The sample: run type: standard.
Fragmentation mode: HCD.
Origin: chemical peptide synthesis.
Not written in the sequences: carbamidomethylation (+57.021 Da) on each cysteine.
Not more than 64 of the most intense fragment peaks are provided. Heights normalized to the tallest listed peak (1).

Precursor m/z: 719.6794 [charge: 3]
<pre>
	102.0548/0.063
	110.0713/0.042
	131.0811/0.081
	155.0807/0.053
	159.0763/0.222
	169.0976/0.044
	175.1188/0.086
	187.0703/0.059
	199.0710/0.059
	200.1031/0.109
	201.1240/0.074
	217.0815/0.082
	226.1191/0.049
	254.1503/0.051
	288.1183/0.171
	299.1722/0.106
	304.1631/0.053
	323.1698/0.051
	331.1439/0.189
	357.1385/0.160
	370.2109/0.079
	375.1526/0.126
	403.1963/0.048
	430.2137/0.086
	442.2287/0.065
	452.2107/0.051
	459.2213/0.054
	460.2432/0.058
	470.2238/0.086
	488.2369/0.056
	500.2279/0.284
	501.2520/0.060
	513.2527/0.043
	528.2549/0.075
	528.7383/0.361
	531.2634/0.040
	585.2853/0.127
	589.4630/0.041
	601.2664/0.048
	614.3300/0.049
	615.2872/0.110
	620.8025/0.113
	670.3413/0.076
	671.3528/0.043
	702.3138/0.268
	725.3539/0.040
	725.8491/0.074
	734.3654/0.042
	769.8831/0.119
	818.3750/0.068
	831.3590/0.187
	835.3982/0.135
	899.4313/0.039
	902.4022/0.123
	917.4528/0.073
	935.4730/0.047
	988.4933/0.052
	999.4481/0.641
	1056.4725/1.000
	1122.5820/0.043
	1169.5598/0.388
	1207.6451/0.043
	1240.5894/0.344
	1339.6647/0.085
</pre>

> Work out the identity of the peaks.
175.1188 (y1); 304.1631 (y2); 528.2549 (y4); 615.2872 (y5); 702.3138 (y6); 831.3590 (y7); 902.4022 (y8); 999.4481 (y9); 500.2279 (y9++); 1056.4725 (y10); 528.7383 (y10++); 1169.5598 (y11); 585.2853 (y11++); 1240.5894 (y12); 620.8025 (y12++); 1339.6647 (y13); 670.3413 (y13++); 734.3654 (y14++); 769.8831 (y15++); 835.3982 (y16++); 935.4730 (y18++); 159.0763 (b2); 288.1183 (b3); 375.1526 (b4); 488.2369 (b5); 818.3750 (b8); 917.4528 (b9); 988.4933 (b10); 725.3539 (y14-H2O++); 725.8491 (y14-NH3++); 357.1385 (b4-H2O); 470.2238 (b5-H2O); 601.2664 (b6-H2O); 899.4313 (b9-H2O); 131.0811 (a2); 460.2432 (a5); 155.0807 (GP internal); 169.0976 (PA internal); 187.0703 (GE internal); 199.0710 (ES-H2O internal); 200.1031 (AQ internal); 201.1240 (SI internal); 217.0815 (ES internal); 226.1191 (GPA internal); 299.1722 (AQV internal); 331.1439 (MAQ internal); 370.2109 (AQVA internal); 430.2137 (MAQV internal); 102.0548 (imm. E); 110.0713 (imm. H)

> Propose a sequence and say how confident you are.
TGESIMAQVALGPAESSSHER (prob. 0.99)

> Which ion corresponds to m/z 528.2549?
The signal at m/z 528.2549 is annotated y4: the last 4 residues (SHER), charge 1+.

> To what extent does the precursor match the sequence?
m/z calculated: 719.6795. Resulting error: -0.2 ppm.

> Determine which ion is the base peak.
It is y10 at m/z 1056.4725: the last 10 residues (GPAESSSHER), charge 1+.